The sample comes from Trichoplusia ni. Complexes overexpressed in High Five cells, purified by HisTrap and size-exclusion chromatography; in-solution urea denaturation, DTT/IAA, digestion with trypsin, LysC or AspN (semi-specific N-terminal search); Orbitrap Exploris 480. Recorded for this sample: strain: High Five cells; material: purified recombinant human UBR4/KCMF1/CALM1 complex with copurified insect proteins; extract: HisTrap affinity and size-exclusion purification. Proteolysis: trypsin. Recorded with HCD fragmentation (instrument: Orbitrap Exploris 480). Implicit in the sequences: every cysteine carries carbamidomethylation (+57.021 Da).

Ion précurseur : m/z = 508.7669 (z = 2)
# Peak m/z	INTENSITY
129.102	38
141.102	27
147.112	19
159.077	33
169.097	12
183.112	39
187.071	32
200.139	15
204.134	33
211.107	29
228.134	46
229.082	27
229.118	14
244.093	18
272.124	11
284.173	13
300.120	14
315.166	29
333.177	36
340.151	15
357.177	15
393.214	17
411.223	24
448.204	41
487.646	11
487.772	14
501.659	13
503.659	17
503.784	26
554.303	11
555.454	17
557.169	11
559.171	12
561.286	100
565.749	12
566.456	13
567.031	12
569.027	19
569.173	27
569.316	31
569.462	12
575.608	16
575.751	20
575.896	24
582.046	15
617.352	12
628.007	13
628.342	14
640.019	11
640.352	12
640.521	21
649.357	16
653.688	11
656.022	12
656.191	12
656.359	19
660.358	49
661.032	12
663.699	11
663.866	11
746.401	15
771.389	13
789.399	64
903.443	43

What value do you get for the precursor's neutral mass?
1015.519 Da [(m/z − 1.00728) × 2].

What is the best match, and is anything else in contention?
LNEVLDEGK (almost certain)

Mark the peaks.
y(1) = 147.11, y(2) = 204.13, y(3) = 333.18, y(4) = 448.20, y(5) = 561.29, y(6) = 660.36, y(7) = 789.40, y(8) = 903.44, b(2) = 228.13, b(3) = 357.18, y(1)-H2O = 129.10, y(3)-H2O = 315.17, y(7)-H2O = 771.39, b(2)-NH3 = 211.11, b(3)-NH3 = 340.15, a(2) = 200.14

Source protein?
EIF-2-alpha kinase activator GCN1 (LOC113504678, A0A7E5WRW0), residues 607 to 615.

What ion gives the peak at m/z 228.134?
Ion: b(2). m/z: 228.134. Corresponds to the first 2 residues (LN), charge 1+.

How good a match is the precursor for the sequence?
We calculate m/z 508.7666, so the error is +0.6 ppm.

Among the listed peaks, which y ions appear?
y1, y2, y3, y4, y5, y6, y7 and y8.